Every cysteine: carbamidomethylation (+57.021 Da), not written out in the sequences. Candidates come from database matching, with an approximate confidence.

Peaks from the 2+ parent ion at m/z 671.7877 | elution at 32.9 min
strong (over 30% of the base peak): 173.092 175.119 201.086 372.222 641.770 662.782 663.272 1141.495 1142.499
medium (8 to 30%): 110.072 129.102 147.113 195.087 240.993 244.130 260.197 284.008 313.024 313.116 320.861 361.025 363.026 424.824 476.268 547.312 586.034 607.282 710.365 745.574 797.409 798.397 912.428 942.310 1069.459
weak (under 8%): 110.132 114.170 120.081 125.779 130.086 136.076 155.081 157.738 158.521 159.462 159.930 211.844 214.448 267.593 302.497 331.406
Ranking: {"AEDN(+0.98)DSYASEIK": "high"}
Modifications: deamidation on N4
Molecular formula: C55H83N13O26
Theoretical neutral mass: 1341.5572 Da
Intensity explained: 48%
Bonds covered: 8 of 11
Organism: Homo sapiens
Stretches of unproven order: A1-E2, D3-N4, S9-E10
Peaks accounted for:
129.102 y1-H2O
130.086 y1-NH3
136.076 Y immonium
147.113 y1
173.092 a2
201.086 b2
260.197 y2
476.268 y4
547.312 y5
662.782 precursor-H2O 2+
663.272 precursor-NH3 2+
710.365 y6
797.409 y7
912.428 y8
1142.499 y10

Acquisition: Sample organism: Homo sapiens. Proteins were cut into peptides with trypsin. Fragmentation by HCD.